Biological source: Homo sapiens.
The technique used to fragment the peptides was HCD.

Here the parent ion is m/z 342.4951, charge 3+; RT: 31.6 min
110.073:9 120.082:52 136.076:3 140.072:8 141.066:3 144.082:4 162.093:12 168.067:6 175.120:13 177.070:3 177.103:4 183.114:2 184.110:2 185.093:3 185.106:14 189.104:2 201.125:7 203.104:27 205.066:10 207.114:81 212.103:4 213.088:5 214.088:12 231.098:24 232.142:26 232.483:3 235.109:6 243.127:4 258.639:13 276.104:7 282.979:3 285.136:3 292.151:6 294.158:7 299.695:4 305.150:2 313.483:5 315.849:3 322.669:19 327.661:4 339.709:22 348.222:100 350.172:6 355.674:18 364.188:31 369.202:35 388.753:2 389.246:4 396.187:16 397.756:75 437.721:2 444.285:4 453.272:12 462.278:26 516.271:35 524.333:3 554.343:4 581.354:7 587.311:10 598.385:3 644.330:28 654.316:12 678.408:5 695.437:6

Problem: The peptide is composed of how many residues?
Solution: Number of residues: 9.

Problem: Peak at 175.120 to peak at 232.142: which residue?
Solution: The separation is 57.022, consistent with glycine (G) at residue mass 57.021.

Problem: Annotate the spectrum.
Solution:
175.12: y_1 +R
232.14: y_2 +G
369.20: y_3 +H
185.11: y_3++
516.27: y_4 +F
258.64: y_4++
587.31: y_5 +A
294.16: y_5++
644.33: y_6 +G
322.67: y_6++
396.19: y_7++ +M[+15.9949]
313.48: y_8+++ +F
235.11: b_2 +SF
364.19: y_7-CH4SO++
207.11: a_2
177.07: int(M[+15.9949]G-CO)
205.07: int(M[+15.9949]G)
276.10: int(M[+15.9949]GA)
285.14: int(FH)
110.07: immonium H
120.08: immonium F

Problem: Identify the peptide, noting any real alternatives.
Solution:
1. SFM[+15.9949]GAFHGR, confident, 99%